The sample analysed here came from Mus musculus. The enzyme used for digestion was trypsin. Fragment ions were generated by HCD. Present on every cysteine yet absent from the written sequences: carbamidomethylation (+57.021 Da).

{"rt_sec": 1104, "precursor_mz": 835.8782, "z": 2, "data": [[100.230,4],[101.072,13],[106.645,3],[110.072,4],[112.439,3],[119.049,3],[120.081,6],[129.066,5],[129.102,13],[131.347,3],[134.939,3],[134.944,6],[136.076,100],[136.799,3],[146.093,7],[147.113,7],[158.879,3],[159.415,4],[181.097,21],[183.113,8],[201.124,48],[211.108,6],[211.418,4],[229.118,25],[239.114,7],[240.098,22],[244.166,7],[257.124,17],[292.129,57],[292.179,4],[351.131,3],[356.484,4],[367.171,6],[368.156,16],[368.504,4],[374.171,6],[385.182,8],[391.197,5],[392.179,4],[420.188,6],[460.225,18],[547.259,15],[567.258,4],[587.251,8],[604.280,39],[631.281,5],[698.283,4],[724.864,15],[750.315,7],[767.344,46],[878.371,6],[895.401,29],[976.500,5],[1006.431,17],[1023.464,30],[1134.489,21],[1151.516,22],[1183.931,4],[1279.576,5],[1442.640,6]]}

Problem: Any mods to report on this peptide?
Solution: No modification to report.

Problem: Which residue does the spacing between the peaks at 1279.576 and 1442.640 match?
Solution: That is a gap of 163.064, so it matches tyrosine (Y) (residue mass 163.063).

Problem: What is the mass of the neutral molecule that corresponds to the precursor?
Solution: (m/z − 1.00728) × 2 = 1669.742 Da.

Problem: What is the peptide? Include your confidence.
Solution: EVYQQQQYGSGGRGN (99%)

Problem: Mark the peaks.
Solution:
m/z 101.07: immonium Q
m/z 136.08: immonium Y
m/z 201.12: a2
m/z 211.11: b2-18
m/z 229.12: b2
m/z 257.12: QQ internal
m/z 292.13: YQ internal
m/z 374.17: b3-18
m/z 385.18: QQQ internal
m/z 391.20: VYQ internal
m/z 392.18: b3
m/z 420.19: YQQ internal
m/z 460.23: y5
m/z 547.26: y6
m/z 567.26: y11-18^2+
m/z 587.25: y7-17
m/z 604.28: y7
m/z 750.32: y8-17
m/z 767.34: y8
m/z 878.37: y9-17
m/z 895.40: y9
m/z 1006.43: y10-17
m/z 1023.46: y10
m/z 1134.49: y11-17
m/z 1151.52: y11
m/z 1279.58: y12
m/z 1442.64: y13

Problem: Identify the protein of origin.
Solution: Heterogeneous nuclear ribonucleoprotein A/B (Hnrnpab, Q99020), residues 238 to 252.